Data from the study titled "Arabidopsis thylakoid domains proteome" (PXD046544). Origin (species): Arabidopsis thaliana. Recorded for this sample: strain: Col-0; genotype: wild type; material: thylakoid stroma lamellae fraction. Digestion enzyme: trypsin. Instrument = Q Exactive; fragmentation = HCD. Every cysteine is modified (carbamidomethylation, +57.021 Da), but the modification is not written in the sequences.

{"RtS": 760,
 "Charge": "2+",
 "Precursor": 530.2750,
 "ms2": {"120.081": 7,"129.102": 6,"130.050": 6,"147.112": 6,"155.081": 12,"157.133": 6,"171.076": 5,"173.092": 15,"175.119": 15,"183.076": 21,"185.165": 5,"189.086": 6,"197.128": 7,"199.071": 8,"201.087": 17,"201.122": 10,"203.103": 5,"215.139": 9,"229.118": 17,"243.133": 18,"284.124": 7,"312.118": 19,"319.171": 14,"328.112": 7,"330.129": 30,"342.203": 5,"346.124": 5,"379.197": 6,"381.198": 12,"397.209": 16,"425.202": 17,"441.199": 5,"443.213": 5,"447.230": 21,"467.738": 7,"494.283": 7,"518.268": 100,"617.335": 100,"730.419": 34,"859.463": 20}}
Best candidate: EAEIVAQSGR
Match confidence: 0.99
Lower-ranked matches: none
Formula: C43H74N14O17
Mass error: -0.2 ppm
Matched intensity: 72%
Backbone bonds with an ion: 7 of 9
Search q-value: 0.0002
Order not shown by the fragments: E1-A2, S8-G9
Matched peaks: y_1 at 175.119; y_3 at 319.171; y_4 at 447.230; y_5 at 518.268; y_6 at 617.335; y_7 at 730.419; y_8 at 859.463; b_2 at 201.087; b_3 at 330.129; b_4 at 443.213; b_2-H2O at 183.076; b_3-H2O at 312.118; b_4-H2O at 425.202; a_2 at 173.092; int(EI-CO) at 215.139; int(EI) at 243.133; int(EIV) at 342.203